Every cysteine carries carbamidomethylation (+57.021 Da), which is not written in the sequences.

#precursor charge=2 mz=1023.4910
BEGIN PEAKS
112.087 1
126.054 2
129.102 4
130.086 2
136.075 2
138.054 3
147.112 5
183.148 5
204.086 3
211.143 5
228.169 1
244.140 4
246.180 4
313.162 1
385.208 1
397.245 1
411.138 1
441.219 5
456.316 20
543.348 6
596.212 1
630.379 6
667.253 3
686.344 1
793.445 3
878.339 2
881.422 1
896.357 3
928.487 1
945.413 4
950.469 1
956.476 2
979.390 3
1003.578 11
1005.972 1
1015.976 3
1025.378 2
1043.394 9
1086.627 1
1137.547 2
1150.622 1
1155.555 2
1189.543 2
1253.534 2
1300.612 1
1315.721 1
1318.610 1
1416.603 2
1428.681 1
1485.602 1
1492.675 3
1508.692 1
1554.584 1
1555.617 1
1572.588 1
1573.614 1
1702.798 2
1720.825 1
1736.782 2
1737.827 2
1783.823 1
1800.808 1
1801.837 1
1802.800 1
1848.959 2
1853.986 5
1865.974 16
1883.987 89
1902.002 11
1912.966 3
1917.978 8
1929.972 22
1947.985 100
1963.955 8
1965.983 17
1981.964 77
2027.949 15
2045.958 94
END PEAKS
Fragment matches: y1 147.112; y2 246.180; y4 456.316; y5 543.348; y6 630.379; y7 793.445; y9 1003.578; y10 1150.622; b2 244.140; b3 411.138; b5 596.212; b6 667.253; b8 896.357; b9 1043.394; b11 1253.534; b12 1416.603; y1-H2O 129.102; y1-NH3 130.086; y2-H2O 228.169; y12-CH4SO 1315.721; b3-H3PO4 313.162; b4-H3PO4 441.219; b9-H3PO4 945.413; b9-CH4SO 979.390; b9-H2O 1025.378; b11-H3PO4 1155.555; b12-H3PO4 1318.610; b13-H2O 1485.602; b14-H3PO4 1492.675; b16-CH4SO 1736.782; precursor 2045.958; immonium R-NH3 112.087; immonium Y 136.075
Peptide matches:
- RSS[Phospho]QGATQM[Oxidation]PLYSSPIVK (prob. 0.90)
- RS[Phospho]SQGATQM[Oxidation]PLYSSPIVK (prob. 0.05)
Chemical formula: C84H141N24O31PS | Monoisotopic mass: 2044.9653 Da | Precursor error: +1.1 ppm | Matched intensity: 33% | Protein match: Hormone-sensitive lipase (LIPE, Q05469) | Protein positions: 949-966 | Organism: Homo sapiens | Precursor neutral mass: 2044.967 Da | Residues whose order the peaks leave open: R1-S2, Q4-G5, T7-Q8, P10-L11, P15-I16

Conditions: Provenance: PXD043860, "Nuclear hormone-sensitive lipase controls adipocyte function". Organism(s): Homo sapiens. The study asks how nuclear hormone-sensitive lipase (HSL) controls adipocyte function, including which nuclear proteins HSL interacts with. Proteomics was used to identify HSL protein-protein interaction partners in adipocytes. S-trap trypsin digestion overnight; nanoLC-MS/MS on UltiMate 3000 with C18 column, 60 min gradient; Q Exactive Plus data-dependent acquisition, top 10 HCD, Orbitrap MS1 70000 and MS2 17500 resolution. Protein cleavage by trypsin. The peak lists were processed by MaxQuant, which moves fragments of known charge to their 1+ m/z.